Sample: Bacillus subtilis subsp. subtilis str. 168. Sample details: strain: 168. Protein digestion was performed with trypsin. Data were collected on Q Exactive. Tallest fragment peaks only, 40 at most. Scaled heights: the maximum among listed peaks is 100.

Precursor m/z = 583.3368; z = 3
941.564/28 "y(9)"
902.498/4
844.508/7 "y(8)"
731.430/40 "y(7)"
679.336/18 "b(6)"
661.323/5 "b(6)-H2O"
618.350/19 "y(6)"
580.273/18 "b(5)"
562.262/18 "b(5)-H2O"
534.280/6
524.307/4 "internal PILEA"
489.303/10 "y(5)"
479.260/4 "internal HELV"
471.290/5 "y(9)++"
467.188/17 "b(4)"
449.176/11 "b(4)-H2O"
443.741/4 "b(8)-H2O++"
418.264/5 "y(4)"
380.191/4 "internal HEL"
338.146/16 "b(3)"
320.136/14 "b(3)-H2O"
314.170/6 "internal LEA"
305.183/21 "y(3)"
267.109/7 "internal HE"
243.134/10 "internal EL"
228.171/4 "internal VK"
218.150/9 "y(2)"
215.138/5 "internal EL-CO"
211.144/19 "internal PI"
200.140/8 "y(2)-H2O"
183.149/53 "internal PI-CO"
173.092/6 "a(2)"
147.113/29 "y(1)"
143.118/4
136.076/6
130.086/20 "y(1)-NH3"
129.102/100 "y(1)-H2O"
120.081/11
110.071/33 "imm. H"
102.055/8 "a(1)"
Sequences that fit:
#1 EAHELVKPILEAISAK, very high
Mods: none | Molecular formula: C79H134N20O24 | Monoisotopic mass: 1746.9880 Da | Precursor mass error: +0.3 ppm | Intensity explained: 95% | Cleavages seen: 13 of 15 | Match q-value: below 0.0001 | Protein: 6-phosphogluconate dehydrogenase, NADP(+)-dependent, decarboxylating (gndA, P80859) | Organism: Bacillus subtilis | Precursor neutral mass: 1746.989 Da | Stretches of unproven order: E1-H3